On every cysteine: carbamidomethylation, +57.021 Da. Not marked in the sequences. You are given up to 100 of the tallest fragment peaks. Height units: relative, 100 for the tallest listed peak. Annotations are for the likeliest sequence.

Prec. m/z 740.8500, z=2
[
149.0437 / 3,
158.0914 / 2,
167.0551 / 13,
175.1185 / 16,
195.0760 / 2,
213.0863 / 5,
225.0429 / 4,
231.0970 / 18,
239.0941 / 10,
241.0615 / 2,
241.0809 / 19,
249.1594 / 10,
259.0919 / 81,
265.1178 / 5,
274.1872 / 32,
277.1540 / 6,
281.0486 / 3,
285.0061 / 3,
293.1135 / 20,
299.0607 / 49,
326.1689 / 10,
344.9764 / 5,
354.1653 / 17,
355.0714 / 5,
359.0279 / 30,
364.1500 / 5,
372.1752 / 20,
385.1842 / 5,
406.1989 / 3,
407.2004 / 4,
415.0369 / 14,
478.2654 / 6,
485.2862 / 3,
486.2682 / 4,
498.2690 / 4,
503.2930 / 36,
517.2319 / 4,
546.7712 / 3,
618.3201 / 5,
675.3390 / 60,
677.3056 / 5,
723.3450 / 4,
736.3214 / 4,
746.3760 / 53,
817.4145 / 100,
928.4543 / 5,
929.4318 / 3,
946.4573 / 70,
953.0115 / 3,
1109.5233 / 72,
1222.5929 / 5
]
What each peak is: 175.1185 (y1), 274.1872 (y2), 503.2930 (y4), 618.3201 (y5), 675.3390 (y6), 746.3760 (y7), 817.4145 (y8), 946.4573 (y9), 1109.5233 (y10), 1222.5929 (y11), 259.0919 (b2), 372.1752 (b3), 158.0914 (y1-NH3), 485.2862 (y4-H2O), 486.2682 (y4-NH3), 928.4543 (y9-H2O), 929.4318 (y9-NH3), 241.0809 (b2-H2O), 354.1653 (b3-H2O), 517.2319 (b4-H2O), 231.0970 (a2), 249.1594 (internal IY-CO), 265.1178 (internal YE-CO), 277.1540 (internal IY), 293.1135 (internal YE), 364.1500 (internal YEA), 406.1989 (internal EIY)
First choice: EEIYEAAGDQTVR
ID confidence: 0.99
Alternative assignments: none found
Modified residues: none | Elemental formula: C62H97N17O25 | Error: +0.9 ppm | Bonds covered: 10 of 12 | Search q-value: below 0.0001 | Protein: UDP-N-acetylmuramoyl-tripeptide--D-alanyl-D-alanine ligase (murF, Q6MIF5) | Position in protein: 210-222 | Neutral mass: 1479.685 Da | Order not fixed by the main ion series: Q10-T11

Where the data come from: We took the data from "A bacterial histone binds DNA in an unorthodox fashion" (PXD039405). Sample conditions: organism: Bdellovibrio bacteriovorus; material: cells; extract: whole cell extract; method: Q Exactive, HCD, 120 min gradient. Cleavage enzyme: trypsin. Note that fragmentation was by HCD.